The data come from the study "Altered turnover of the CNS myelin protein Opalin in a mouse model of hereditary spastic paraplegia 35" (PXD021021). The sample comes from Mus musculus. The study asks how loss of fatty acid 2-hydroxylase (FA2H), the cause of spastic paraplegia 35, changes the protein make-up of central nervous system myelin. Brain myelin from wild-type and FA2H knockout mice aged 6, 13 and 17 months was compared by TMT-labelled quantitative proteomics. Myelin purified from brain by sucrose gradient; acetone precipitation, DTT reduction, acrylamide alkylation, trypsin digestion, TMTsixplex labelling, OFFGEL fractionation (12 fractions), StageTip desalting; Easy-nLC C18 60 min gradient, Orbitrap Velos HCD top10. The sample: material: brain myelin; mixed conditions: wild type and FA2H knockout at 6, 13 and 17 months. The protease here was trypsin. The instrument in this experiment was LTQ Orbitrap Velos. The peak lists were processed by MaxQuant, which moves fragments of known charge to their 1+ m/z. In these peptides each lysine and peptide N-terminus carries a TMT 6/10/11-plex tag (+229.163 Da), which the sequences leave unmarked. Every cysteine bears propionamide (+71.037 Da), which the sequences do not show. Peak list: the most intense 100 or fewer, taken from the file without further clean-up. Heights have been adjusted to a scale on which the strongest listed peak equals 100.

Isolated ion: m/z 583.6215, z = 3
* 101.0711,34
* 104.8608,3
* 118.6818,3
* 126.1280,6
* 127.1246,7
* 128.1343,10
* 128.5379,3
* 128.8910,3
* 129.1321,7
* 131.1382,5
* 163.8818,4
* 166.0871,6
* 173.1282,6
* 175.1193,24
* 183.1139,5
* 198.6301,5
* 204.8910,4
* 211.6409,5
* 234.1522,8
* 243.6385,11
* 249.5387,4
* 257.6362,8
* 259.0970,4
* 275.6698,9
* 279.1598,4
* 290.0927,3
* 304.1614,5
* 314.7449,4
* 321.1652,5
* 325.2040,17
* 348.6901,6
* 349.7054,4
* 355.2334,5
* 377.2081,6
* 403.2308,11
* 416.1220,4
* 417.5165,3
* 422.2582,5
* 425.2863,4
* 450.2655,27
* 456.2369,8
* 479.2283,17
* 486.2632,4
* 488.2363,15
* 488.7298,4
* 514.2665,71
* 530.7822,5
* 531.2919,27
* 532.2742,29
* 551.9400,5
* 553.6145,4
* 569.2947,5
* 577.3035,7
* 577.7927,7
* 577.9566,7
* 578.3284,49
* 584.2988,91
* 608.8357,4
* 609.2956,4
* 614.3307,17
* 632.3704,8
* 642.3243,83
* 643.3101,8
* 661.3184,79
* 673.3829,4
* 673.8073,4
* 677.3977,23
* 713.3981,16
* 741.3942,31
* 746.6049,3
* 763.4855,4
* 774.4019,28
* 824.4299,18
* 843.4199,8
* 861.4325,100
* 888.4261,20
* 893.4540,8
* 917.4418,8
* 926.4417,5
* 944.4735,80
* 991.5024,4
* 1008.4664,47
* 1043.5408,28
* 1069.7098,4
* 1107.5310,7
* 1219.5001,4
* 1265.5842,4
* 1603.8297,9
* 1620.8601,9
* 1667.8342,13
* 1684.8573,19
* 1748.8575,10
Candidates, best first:
#1 M[+15.9949]HQVM[+15.9949]SIEEVER 99%
Modifications: oxidation on M1 and oxidation on M5; Chemical formula: C69[13C]4H122N19[15N]O25S2; Precursor mass error: -0.5 ppm; Backbone bonds with an ion: 11 of 11; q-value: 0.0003; Taxon: Mus musculus; Precursor neutral mass: 1747.843 Da; Order not shown by the fragments: none
Interpreted peaks:
ion	m/z
immonium Q	101.0711
reporter ion	126.1280
reporter ion	127.1246
reporter ion	128.1343
reporter ion	129.1321
reporter ion	131.1382
y1	175.1193
b2(2+)	257.6362
y2	304.1614
b1	377.2081
y3	403.2308
b2-64	450.2655
b6-18(2+)	479.2283
a2	486.2632
b6(2+)	488.2363
b2	514.2665
y4	532.2742
b3-64	578.3284
b8(2+)	609.2956
a3	614.3307
b3	642.3243
y5-18	643.3101
y5	661.3184
b4-64	677.3977
a4	713.3981
b4	741.3942
y6	774.4019
b5-64	824.4299
y7-18	843.4199
y7	861.4325
b5	888.4261
y8-64	944.4735
y8	1008.4664
y9-64	1043.5408
y9	1107.5310
precursor	1748.8575